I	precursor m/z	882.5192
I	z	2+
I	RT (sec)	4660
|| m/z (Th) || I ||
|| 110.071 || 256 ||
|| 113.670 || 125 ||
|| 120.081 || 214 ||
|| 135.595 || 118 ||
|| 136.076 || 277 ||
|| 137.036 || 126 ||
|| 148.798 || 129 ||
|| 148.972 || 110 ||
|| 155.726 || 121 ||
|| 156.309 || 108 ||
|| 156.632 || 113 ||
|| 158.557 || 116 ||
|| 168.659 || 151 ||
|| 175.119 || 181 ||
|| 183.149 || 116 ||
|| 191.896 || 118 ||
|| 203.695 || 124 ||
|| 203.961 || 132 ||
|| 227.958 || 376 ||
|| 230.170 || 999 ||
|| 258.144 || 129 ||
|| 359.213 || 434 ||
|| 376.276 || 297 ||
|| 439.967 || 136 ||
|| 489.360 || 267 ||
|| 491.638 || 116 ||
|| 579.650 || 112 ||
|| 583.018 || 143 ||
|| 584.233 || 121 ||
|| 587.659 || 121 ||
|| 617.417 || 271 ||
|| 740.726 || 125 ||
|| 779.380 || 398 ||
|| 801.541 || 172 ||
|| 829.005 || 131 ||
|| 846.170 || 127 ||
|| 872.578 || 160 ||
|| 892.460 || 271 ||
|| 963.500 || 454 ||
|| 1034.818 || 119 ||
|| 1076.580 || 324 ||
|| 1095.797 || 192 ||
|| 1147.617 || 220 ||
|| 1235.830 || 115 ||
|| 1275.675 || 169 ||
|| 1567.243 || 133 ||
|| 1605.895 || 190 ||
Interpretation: [TMT6plex]-Q[Deamidated]FEGSLALAQLK[TMT6plex]
Match confidence: 0.99
Modifications: a TMT 6/10/11-plex tag on the N-terminus, deamidation on Q1 and a TMT 6/10/11-plex tag on K12 | Theoretical neutral mass: 1763.0235 Da | Precursor mass error: +0.2 ppm | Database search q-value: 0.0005 | Protein: Myosin heavy chain 95F (jar, Q01989) | Residues: 674-685 | Neutral mass: 1763.024 Da | Order not fixed by the main ion series: F2-S5
Assignments: 230.17 (tag ion); 963.50 (b7); 359.21 (b1); 779.38 (b5); 1076.58 (b8); 376.28 (y1); 892.46 (b6); 617.42 (y3); 489.36 (y2); 1147.62 (b9); 120.08 (immonium F); 801.54 (y5); 1275.68 (b10); 872.58 (y6); 258.14 (internal-GSL)

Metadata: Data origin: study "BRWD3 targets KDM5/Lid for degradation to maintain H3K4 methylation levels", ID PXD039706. Organism(s): Drosophila melanogaster. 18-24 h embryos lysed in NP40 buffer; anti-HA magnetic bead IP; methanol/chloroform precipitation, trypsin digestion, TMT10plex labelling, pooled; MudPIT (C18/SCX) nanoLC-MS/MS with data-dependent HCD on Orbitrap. Experimental condition: material: embryos; time: 18-24 h after egg laying; extract: anti-HA immunoprecipitation; mixed conditions: BRWD3-HA IP and Oregon-R control IP, 3 replicates each. The proteins underwent trypsin digestion. MS/MS on Orbitrap Fusion, fragmentation by HCD.